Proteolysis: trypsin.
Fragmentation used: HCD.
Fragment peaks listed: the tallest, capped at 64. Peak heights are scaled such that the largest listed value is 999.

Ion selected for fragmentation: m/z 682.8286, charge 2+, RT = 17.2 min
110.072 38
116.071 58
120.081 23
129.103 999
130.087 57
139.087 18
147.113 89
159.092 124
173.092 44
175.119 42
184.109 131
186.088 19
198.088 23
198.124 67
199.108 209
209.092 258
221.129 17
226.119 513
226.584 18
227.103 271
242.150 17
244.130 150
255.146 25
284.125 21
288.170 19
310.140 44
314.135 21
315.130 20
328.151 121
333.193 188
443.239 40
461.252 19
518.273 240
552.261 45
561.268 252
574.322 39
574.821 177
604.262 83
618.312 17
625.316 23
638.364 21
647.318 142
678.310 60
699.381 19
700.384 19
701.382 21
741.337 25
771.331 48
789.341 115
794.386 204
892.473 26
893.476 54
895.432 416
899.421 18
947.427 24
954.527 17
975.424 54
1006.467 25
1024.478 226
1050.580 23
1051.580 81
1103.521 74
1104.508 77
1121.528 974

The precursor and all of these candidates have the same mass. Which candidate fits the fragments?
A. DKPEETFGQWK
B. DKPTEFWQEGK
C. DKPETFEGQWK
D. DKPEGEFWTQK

Best fit: C
For the b and y ions, the match counts are 10 for A, 8 for B, 12 for C and 7 for D.

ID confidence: very high
Fragment assignments: 129.103 [y_1-H2O] | 1121.528 [y_9] | 226.119 [b_2-H2O] | 895.432 [y_7] | 227.103 [b_2-NH3] | 561.268 [y_9++] | 518.273 [y_4] | 1024.478 [y_8] | 794.386 [y_6] | 333.193 [y_2] | 244.130 [b_2] | 647.318 [y_5] | 159.092 [W immonium] | 328.151 [int PET] | 147.113 [y_1] | 604.262 [int PETFE] | 1104.508 [y_9-NH3] | 1103.521 [y_9-H2O] | 130.087 [y_1-NH3] | 552.261 [y_9-H2O++] | 310.140 [int PET-H2O] | 443.239 [y_3-H2O] | 1006.467 [y_8-H2O] | 120.081 [F immonium] | 625.316 [y_10++] | 315.130 [int EGQ] | 461.252 [y_3] | 186.088 [int GQ]